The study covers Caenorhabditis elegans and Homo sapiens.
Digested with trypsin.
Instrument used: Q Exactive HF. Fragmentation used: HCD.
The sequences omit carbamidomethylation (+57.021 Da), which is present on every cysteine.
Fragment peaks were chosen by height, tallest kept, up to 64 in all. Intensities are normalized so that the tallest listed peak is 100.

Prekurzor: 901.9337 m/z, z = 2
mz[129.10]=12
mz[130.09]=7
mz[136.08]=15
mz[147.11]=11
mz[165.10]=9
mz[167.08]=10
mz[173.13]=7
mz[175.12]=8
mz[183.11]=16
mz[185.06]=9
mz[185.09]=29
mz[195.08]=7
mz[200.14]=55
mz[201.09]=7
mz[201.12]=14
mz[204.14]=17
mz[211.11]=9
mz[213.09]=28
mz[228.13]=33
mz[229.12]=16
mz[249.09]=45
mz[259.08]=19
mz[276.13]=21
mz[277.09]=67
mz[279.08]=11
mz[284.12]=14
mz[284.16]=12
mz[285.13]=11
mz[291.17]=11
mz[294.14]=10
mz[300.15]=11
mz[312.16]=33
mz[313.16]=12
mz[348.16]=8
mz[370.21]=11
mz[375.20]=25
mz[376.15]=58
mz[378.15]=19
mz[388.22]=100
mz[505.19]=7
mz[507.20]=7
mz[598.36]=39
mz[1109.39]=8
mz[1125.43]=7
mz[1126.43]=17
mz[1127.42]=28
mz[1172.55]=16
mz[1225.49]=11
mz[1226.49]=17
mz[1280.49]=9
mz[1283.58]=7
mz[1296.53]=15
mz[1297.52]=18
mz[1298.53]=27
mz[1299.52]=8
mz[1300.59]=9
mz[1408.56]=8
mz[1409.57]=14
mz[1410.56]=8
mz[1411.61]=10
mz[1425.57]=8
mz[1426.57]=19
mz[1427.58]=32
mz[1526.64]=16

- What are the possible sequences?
  NLFQQTDDNEPLPSGK, secure

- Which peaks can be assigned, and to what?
  129.10 y1-H2O, 130.09 y1-NH3, 147.11 y1, 200.14 a2, 204.14 y2, 211.11 b2-NH3, 228.13 b2, 291.17 y3, 370.21 y4-H2O, 375.20 b3, 388.22 y4, 598.36 y6, 1172.55 y11, 1283.58 y12-NH3, 1300.59 y12, 1411.61 y13-NH3

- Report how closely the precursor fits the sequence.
  The expected m/z is 901.9314, making the error +2.5 ppm.

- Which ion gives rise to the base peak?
  m/z 388.22 is due to y4, that is, the last 4 residues (PSGK), charge 1+.

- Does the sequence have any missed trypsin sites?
  The peptide contains none.